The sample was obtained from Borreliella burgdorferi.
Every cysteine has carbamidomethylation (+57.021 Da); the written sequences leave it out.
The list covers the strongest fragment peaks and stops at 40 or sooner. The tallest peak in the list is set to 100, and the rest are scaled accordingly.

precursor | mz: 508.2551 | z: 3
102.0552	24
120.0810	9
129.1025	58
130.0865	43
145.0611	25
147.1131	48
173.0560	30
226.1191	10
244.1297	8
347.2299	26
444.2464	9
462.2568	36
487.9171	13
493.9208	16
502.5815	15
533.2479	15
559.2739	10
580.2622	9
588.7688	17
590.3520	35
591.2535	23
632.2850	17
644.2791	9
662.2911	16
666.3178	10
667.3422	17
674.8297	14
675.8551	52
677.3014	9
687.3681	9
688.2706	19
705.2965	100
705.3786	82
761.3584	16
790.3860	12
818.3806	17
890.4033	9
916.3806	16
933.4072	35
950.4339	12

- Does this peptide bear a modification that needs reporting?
  Yes, the following: acetylation on the N-terminus and deamidation on N5.

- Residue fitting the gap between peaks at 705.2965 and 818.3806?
  The match is leucine or isoleucine (L/I): gap 113.0841, residue mass 113.0841.

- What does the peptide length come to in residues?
  12 residues long.

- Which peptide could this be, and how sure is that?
  [+42.0106]-EFRDN[+0.9840]IDKDSLK
Certainty: 0.90

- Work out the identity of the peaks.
  705.2965 (b5), 705.3786 (y6), 129.1025 (y1-H2O), 147.1131 (y1), 130.0865 (y1-NH3), 462.2568 (y4), 933.4072 (b7), 590.3520 (y5), 347.2299 (y3), 102.0552 (Imm-E), 688.2706 (b5-NH3), 588.7688 (b9++), 818.3806 (b6), 632.2850 (b10++), 667.3422 (y11-H2O++), 916.3806 (b7-NH3), 502.5815 (prec-NH3+++), 790.3860 (a6), 687.3681 (y6-H2O), 444.2464 (y4-H2O), 120.0810 (Imm-F), 677.3014 (a5), 580.2622 (b9-NH3++), 244.1297 (int. DK)

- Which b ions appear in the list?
  b5, b6, b7, b9 and b10.

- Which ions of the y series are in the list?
  y1, y3, y4, y5 and y6.

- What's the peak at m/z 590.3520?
  The ion observed at m/z 590.3520 is y5. It represents the last 5 residues (KDSLK), charge 1+.

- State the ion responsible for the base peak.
  m/z 705.2965 is labelled b5, which refers to the first 5 residues (EFRDN), charge 1+.